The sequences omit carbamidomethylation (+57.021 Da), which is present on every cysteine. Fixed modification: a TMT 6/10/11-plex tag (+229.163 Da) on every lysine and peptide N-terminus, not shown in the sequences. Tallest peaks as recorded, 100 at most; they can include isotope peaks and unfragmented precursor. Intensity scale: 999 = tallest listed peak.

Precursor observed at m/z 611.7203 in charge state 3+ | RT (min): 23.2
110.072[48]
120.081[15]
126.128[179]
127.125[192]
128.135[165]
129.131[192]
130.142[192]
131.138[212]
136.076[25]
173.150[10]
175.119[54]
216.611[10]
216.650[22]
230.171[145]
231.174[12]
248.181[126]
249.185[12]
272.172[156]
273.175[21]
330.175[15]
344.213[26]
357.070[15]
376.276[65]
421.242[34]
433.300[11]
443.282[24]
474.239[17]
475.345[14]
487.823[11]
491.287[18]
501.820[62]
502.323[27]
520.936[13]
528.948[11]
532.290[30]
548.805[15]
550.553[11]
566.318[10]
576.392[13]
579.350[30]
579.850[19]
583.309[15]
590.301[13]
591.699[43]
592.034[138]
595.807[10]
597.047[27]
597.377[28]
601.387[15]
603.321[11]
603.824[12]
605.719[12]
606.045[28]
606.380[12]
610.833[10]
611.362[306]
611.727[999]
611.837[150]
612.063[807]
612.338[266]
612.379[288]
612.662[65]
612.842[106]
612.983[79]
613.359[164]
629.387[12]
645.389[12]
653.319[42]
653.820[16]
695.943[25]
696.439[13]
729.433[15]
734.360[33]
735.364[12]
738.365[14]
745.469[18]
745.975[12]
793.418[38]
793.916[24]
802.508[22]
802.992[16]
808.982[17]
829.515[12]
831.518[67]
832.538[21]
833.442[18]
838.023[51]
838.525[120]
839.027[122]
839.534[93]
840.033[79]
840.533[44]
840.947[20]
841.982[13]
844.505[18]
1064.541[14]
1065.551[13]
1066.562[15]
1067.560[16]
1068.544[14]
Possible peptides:
#1 NVTTKPSATVK | near certain, 99%
Calculated monoisotopic mass: 1832.1340 Da
Precursor mass error: +2.8 ppm
Bond coverage: 7 of 10
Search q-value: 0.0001
From protein: RB binding protein 6, ubiquitin ligase (Rbbp6, A0ABK0LEQ4)
Location: 1388-1398
Neutral mass: 1832.139 Da
Residues whose order the peaks leave open: P6-A8
Peak annotations: 131.138 reporter | 129.131 reporter | 130.142 reporter | 127.125 reporter | 126.128 reporter | 128.135 reporter | 230.171 cleaved tag | 831.518 y6 | 376.276 y1 | 501.820 b5^2 | 606.045 precursor-NH3^3 | 502.323 b5^2 iso1 | 344.213 b1 | 695.943 y9^2 | 443.282 b2 | 745.469 y10^2 | 729.433 b10^2 | 475.345 y2 | 696.439 y9^2 iso1 | 576.392 y3 | 606.380 precursor-NH3^3 iso1 | 605.719 precursor-H2O^3 | 745.975 y10^2 iso1 | 629.387 b8^2 | 645.389 b4 | 231.174 cleaved tag iso1

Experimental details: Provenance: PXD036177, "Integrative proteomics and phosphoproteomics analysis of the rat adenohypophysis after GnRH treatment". The sample was obtained from Rattus norvegicus. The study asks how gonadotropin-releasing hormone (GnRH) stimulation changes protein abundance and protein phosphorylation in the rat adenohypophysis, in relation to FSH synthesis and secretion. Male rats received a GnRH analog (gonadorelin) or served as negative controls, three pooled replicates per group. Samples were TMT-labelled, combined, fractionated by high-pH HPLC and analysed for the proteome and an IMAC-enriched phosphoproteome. The sample: material: adenohypophysis; multiplexed conditions: negative control and GnRH (gonadorelin) treated. Cleavage enzyme: trypsin. Instrument and fragmentation method: Q Exactive HF, HCD.